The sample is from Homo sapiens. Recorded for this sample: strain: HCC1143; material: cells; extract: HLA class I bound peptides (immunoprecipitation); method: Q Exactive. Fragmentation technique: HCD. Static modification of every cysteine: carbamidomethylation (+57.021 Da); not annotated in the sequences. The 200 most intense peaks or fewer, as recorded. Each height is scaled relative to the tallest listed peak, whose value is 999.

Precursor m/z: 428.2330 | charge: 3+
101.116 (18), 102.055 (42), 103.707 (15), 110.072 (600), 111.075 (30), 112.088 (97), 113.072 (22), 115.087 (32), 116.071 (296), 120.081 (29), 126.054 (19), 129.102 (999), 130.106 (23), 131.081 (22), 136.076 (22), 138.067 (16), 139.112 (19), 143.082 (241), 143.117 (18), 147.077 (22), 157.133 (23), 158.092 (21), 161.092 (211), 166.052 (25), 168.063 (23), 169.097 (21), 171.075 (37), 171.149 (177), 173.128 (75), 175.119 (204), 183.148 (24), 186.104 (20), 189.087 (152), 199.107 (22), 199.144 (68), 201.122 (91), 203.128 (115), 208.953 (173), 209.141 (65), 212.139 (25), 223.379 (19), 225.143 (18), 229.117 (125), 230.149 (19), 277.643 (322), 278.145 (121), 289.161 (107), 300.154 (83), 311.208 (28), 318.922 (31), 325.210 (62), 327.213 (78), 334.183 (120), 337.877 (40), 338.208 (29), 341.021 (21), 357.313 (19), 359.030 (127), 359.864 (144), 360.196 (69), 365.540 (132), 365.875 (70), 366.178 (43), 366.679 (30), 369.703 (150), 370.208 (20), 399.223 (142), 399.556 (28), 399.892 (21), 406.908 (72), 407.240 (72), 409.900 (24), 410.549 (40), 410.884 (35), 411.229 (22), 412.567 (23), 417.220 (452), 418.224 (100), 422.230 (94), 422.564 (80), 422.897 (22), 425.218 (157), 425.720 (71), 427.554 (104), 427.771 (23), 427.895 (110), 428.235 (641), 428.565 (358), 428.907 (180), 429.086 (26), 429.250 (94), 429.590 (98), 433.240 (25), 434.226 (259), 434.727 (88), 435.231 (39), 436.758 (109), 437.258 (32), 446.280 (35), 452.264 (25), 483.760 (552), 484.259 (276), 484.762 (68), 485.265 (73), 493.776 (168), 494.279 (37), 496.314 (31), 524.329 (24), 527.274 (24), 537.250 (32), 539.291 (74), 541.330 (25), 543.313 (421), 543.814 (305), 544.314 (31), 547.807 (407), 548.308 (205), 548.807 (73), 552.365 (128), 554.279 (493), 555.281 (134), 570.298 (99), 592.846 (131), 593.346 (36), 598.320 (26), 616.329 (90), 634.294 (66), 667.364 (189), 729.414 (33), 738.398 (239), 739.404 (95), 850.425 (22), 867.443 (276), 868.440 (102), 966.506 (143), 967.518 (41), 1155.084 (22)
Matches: {"STKVEALHQNR": 0.99}
Modified residues: none
Chemical formula: C53H91N19O18
Error: -1.4 ppm
Intensity explained: 56%
Bonds covered: 9 of 10
Source protein: Zinc finger protein 346 (ZNF346, Q9UL40)
Protein positions: 168-178
Protein's organism: Homo sapiens
Order taken from the database: S1-T2
Labelled peaks:
175.119 y1
289.161 y2
417.220 y3
554.279 y4
277.643 y4++
667.364 y5
334.183 y5++
738.398 y6
369.703 y6++
867.443 y7
434.226 y7++
966.506 y8
483.760 y8++
547.807 y9++
365.540 y9+++
189.087 b2
616.329 b6
729.414 b7
158.092 y1-NH3
537.250 y4-NH3
850.425 y7-NH3
425.218 y7-H2O++
539.291 y9-NH3++
171.075 b2-H2O
300.154 b3-NH3
399.223 b4-NH3
161.092 a2
422.230 parent-H2O+++
428.235 parent+++
201.122 internal VE-CO
212.139 internal TK-H2O
229.117 internal VE
230.149 internal TK
102.055 imm(E)
110.072 imm(H)
112.088 imm(R-NH3)
111.075 imm(H) M+1
278.145 y4++ M+1
365.875 y9+++ M+1
370.208 y6++ M+1
418.224 y3 M+1
422.564 parent-H2O+++ M+1
422.897 parent-H2O+++ M+2
425.720 y7-H2O++ M+1
434.727 y7++ M+1
435.231 y7++ M+2
484.259 y8++ M+1
484.762 y8++ M+2
485.265 y8++ M+3
548.308 y9++ M+1
548.807 y9++ M+2
555.281 y4 M+1
739.404 y6 M+1
868.440 y7 M+1